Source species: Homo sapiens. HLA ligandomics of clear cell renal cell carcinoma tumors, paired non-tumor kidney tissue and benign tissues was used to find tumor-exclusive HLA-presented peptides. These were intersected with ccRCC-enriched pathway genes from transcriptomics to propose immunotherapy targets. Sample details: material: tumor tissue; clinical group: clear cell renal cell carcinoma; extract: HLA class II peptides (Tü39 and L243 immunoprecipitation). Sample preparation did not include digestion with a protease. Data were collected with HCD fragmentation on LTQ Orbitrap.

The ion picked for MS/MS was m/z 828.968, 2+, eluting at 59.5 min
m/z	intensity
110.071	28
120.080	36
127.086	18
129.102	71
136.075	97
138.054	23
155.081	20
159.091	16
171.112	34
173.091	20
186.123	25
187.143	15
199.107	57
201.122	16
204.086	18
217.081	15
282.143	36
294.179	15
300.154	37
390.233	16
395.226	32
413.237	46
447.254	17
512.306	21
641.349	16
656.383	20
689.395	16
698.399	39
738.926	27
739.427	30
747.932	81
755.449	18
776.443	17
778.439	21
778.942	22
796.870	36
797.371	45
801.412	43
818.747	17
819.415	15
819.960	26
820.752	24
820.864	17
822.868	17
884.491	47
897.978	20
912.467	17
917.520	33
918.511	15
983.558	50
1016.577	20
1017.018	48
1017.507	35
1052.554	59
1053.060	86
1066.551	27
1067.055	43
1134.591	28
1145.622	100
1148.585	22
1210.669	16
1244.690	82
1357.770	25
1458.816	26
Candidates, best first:
1) TPTLVEVSRNLGKVGS | near certain
Calculated mass: 1655.9206 Da
Share of listed intensity explained: 47%
From protein: Albumin (ALB, P02768)
Taxon: Homo sapiens
Annotated peaks:
mz,ion
171.112,a2
186.123,int GK
199.107,b2
282.143,b3-H2O
300.154,b3
390.233,y4
395.226,b4-H2O
413.237,b4
447.254,y5
512.306,b5
641.349,b6
689.395,b13-H2O²⁺
698.399,b13²⁺
738.926,b14-H2O²⁺
739.427,b14-H2O²⁺ M+1
747.932,b14²⁺
776.443,b15²⁺
778.439,y15²⁺
778.942,y15²⁺ M+1
819.960,prec-H2O²⁺
917.520,y9
983.558,b9
1016.577,y10
1145.622,y11
1210.669,b11
1244.690,y12
1357.770,y13
1458.816,y14